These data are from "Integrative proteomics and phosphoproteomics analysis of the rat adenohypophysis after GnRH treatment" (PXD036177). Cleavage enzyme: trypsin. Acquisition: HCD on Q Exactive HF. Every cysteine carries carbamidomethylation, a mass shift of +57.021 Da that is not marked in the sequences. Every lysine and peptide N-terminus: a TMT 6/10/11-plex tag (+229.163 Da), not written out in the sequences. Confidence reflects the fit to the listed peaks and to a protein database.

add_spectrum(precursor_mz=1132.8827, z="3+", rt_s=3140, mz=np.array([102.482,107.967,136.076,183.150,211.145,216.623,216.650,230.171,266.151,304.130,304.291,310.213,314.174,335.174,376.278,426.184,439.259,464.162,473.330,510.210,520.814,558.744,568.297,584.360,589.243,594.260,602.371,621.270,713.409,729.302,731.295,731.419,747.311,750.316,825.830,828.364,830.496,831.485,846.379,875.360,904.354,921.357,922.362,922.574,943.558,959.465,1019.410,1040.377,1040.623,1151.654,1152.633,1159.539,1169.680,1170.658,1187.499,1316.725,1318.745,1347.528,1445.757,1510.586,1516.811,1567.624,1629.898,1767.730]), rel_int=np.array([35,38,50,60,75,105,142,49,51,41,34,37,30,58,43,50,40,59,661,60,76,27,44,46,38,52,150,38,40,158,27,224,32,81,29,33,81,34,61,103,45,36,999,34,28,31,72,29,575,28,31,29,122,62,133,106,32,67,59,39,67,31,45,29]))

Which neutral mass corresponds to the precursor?
The expression (m/z − 1.00728) × 3 evaluates to 3395.626 Da.

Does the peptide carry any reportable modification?
Yes. Modification entry: deamidation on Q19.

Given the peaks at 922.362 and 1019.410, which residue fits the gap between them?
A difference of 97.048 is observed; it matches proline (P), residue mass 97.053.

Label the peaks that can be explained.
376.278 -> y1 +K | 473.330 -> y2 +P | 602.371 -> y3 +E | 731.419 -> y4 +E | 830.496 -> y5 +V | 943.558 -> y6 +L | 1040.623 -> y7 +P | 520.814 -> y7(2+) | 1169.680 -> y8 +Q[+0.9840] | 1316.725 -> y9 +F | 1445.757 -> y10 +E | 1516.811 -> y11 +A | 1629.898 -> y12 +L | 621.270 -> b3 +CCA | 750.316 -> b4 +E | 922.362 -> b6 +GD | 1019.410 -> b7 +P | 1187.499 -> b9 +PA | 1347.528 -> b10 +C | 1510.586 -> b11 +Y | 1567.624 -> b12 +G | 1767.730 -> b14 +TV | 584.360 -> y3-18 | 713.409 -> y4-18 | 1151.654 -> y8-18 | 1152.633 -> y8-17 | 904.354 -> b6-18 | 183.150 -> internal PL-28 | 211.145 -> internal PL | 266.151 -> internal PPA | 310.213 -> internal PLV | 314.174 -> internal LAE | 426.184 -> internal PPAC | 439.259 -> internal Q[+0.9840]PLV | 568.297 -> internal PLVEE | 589.243 -> internal PPACY | 136.076 -> Imm-Y | 230.171 -> intact tag

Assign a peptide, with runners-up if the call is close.
CCAEGDPPACYGTVLAEFQ[+0.9840]PLVEEPK
Match probability: 0.99
Next best: none close

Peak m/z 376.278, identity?
The m/z 376.278 peak is y1, meaning the last residue (K), charge 1+.

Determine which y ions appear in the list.
y1, y2, y3, y4, y5, y6, y7, y8, y9, y10, y11 and y12.